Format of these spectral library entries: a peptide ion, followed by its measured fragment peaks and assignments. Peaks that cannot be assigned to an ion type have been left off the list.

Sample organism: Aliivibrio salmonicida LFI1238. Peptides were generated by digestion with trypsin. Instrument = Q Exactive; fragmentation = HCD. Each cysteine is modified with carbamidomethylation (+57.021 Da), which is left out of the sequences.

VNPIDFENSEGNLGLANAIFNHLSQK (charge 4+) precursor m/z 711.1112
1. 197.092 / 38 <b2-NH3+>
2. 199.071 / 16 <internal SE-H2O>
3. 200.139 / 14 <internal NL-CO>
4. 201.123 / 20 <internal LS>
5. 211.144 / 29 <internal PI>
6. 214.119 / 92 <b2+>
7. 217.082 / 13 <internal SE>
8. 228.134 / 14 <internal NL>
9. 235.108 / 25 <internal DF-CO>
10. 242.150 / 11 <internal GLA>
11. 244.093 / 10 <internal EN>
12. 257.124 / 24 <internal ANA>
13. 257.161 / 10 <y2-H2O+>
14. 258.145 / 12 <y2-NH3+>
15. 263.103 / 18 <internal DF>
16. 275.172 / 11 <y2+>
17. 277.118 / 13 <internal FE>
18. 285.156 / 15 <internal GNL>
19. 299.171 / 16 <internal LAN>
20. 311.171 / 27 <b3+>
21. 325.187 / 22 <internal NPI>
22. 326.171 / 100 <internal PID>
23. 362.204 / 47 <y3+>
24. 396.260 / 10 <a4+>
25. 424.256 / 18 <b4+>
26. 440.214 / 10 <internal NPID>
27. 473.239 / 20 <internal PIDF>
28. 475.288 / 24 <y4+>
29. 493.776 / 10 <y8++>
30. 512.261 / 13 <internal IFNH>
31. 539.283 / 13 <b5+>
32. 586.316 / 20 <y10++>
33. 602.283 / 24 <internal PIDFE>
34. 612.347 / 30 <y5+>
35. 621.834 / 38 <y11++>
36. 678.376 / 12 <y12++>
37. 686.351 / 16 <b6+>
38. 698.373 / 11 <y13-NH3++>
39. 706.886 / 69 <y13++>
40. 716.323 / 15 <internal PIDFEN>
41. 726.389 / 39 <y6+>
42. 763.426 / 14 <y14++>
43. 815.394 / 15 <b7+>
44. 840.447 / 12 <y16-NH3++>
45. 848.961 / 24 <y16++>
46. 856.434 / 13 <y7-NH3+>
47. 873.458 / 93 <y7+>
48. 986.543 / 51 <y8+>
49. 1057.579 / 30 <y9+>
50. 1171.623 / 39 <y10+>
51. 1225.633 / 10 <y11-NH3+>
52. 1242.658 / 41 <y11+>
53. 1412.768 / 21 <y13+>
Chance of being right: 0.99

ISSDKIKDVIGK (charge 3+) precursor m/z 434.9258
1. 101.108 / 4 <imm K>
2. 129.102 / 100 <y1-H2O+>
3. 130.086 / 18 <y1-NH3+>
4. 147.076 / 6 <internal SS-CO>
5. 147.113 / 28 <y1+>
6. 157.061 / 4 <internal SS-H2O>
7. 173.129 / 27 <a2+>
8. 175.071 / 5 <internal SS>
9. 186.124 / 17 <y2-H2O+>
10. 187.108 / 8 <y2-NH3+>
11. 201.124 / 13 <b2+>
12. 204.134 / 61 <y2+>
13. 244.129 / 10 <internal DK>
14. 317.218 / 12 <y3+>
15. 357.214 / 4 <internal DKI>
16. 416.286 / 12 <y4+>
17. 418.193 / 4 <internal SSDK>
18. 444.246 / 4 <b8++>
19. 450.798 / 13 <y8++>
20. 508.312 / 9 <y9++>
21. 513.265 / 4 <b5-H2O+>
22. 531.277 / 9 <b5+>
23. 531.314 / 12 <y5+>
24. 551.827 / 20 <y10++>
25. 586.337 / 11 <y11-H2O++>
26. 595.343 / 73 <y11++>
27. 659.410 / 13 <y6+>
28. 772.492 / 13 <y7+>
29. 986.552 / 7 <b9+>
Chance of being right: 0.99

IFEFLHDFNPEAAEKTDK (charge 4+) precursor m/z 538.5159
1. 233.165 / 89 <a2+>
2. 261.160 / 25 <b2+>
3. 298.139 / 20 <internal PEA>
4. 363.187 / 32 <y3+>
5. 381.702 / 14 <y7++>
6. 424.184 / 31 <internal FEF>
7. 491.283 / 26 <y4+>
8. 494.751 / 40 <y9++>
9. 514.204 / 23 <internal HDFN>
10. 616.296 / 16 <y11-H2O++>
11. 620.323 / 20 <y5+>
12. 691.361 / 44 <y6+>
13. 751.348 / 13 <y13++>
14. 762.399 / 100 <y7+>
15. 873.432 / 16 <y8-H2O+>
16. 891.440 / 20 <y8+>
17. 988.493 / 29 <y9+>
Chance of being right: 0.99